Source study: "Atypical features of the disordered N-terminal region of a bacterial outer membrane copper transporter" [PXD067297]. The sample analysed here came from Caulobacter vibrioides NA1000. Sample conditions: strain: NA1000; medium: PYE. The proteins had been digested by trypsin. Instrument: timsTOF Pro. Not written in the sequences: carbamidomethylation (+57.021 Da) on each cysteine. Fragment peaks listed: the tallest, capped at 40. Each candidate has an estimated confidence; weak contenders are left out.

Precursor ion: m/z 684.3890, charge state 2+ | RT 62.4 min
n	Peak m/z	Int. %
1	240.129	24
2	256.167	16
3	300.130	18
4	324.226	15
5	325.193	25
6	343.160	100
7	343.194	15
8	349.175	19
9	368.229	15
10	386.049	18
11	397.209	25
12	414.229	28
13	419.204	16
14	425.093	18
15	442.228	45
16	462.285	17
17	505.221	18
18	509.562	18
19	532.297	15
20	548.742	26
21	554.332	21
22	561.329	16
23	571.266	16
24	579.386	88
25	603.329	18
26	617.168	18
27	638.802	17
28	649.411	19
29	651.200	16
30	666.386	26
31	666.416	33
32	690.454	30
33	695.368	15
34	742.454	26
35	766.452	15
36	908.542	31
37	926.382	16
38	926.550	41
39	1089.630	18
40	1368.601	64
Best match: ADVGVPLIALASLE
Estimated confidence: probable, 85%
Elemental formula: C62H106N14O20
Theoretical neutral mass: 1366.7708 Da
Error: -5.4 ppm
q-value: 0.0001
Species: Caulobacter vibrioides
Neutral mass: 1366.763 Da
Termini: one end was not made by the enzyme
Annotation: b4 at 343.160 | int. PLIALA at 579.386 | b5 at 442.228 | y9 at 926.550 | y9-H2O at 908.542 | y6 at 603.329 | b12-H2O at 1089.630 | int. VGV at 256.167 | int. PLI at 324.226 | int. ALAS at 343.194 | y5 at 532.297